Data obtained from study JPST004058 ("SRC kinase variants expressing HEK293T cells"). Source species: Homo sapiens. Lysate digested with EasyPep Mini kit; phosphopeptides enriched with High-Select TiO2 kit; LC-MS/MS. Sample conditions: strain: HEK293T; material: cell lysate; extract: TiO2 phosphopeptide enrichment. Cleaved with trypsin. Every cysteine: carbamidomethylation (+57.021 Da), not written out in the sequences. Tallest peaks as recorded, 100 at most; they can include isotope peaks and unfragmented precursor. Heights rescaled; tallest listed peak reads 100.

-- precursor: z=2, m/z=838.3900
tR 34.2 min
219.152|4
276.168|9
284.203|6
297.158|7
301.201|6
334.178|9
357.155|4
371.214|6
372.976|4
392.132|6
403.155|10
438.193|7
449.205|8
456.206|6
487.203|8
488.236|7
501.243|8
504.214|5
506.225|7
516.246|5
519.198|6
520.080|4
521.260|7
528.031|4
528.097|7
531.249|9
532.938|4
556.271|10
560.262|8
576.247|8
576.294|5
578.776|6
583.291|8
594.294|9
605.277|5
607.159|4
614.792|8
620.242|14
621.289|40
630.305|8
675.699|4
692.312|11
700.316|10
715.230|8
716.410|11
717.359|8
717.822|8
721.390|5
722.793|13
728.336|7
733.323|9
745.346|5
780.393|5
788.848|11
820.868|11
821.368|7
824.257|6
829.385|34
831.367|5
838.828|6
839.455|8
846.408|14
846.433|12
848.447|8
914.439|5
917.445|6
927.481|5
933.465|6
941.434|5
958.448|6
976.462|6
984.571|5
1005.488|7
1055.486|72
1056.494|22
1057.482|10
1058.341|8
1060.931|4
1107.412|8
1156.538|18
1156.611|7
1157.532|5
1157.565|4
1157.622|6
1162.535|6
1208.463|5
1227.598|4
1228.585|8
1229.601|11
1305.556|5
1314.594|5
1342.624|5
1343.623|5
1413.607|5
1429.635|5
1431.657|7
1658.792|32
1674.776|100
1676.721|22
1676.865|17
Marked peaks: 630.305: y4+, 958.448: y7+, 1055.486: y8+, 1156.538: y9+, 578.776: y9++, 1227.598: y10+, 1342.624: y11+, 1429.635: y12+, 334.178: b3+, 449.205: b4+, 621.289: b6+, 846.408: b8+, 917.445: b9+, 941.434: y7-NH3+, 605.277: y10-H2O++, 219.152: a2+, 829.385: parent-H2O++, 297.158: int. PQA, 1056.494: y8+ 13C, 1157.532: y9+ 13C, 1343.623: y11+ 13C
Candidate peptides:
  FVSDATPQAEVY(ph)LR	confident
Modifications: phosphorylation on Y12
Theoretical neutral mass: 1674.7655 Da
Mass error: -0.0 ppm
Explained intensity: 29%
Bond coverage: 9 of 13
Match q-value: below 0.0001
Source protein: TBC1 domain family member 7 (TBC1D7, Q9P0N9)
Residues: 97-110
Protein's organism: Homo sapiens
Observed mass: 1674.765 Da